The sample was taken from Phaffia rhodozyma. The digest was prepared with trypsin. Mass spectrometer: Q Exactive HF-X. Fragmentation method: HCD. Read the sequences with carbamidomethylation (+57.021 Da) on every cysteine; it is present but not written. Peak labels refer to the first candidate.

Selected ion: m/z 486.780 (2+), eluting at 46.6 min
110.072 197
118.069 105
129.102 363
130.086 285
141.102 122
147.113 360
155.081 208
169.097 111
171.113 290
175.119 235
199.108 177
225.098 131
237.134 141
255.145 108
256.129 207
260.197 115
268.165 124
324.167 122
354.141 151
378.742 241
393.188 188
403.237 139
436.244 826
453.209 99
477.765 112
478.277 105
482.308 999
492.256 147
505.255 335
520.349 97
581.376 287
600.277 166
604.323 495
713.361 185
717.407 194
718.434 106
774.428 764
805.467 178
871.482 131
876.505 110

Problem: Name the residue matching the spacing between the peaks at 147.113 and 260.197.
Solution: The gap comes to 113.084. The residue that fits is leucine or isoleucine (L/I), residue mass 113.084.

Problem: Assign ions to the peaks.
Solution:
147.113,y1
260.197,y2
520.349,y4
378.742,y6^2
354.141,b3
453.209,b4
600.277,b5
713.361,b6
129.102,y1-H2O
130.086,y1-NH3
110.072,H immonium

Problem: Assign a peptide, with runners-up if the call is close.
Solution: TDHVFLIK
Est. probability: 99%
Probably co-isolated: TPGLVCGIR (2+), giving y1 175.119, b2 199.108, b3 256.129, y4 505.255, y5 604.323, y6 717.407, y7 774.428, y8 871.482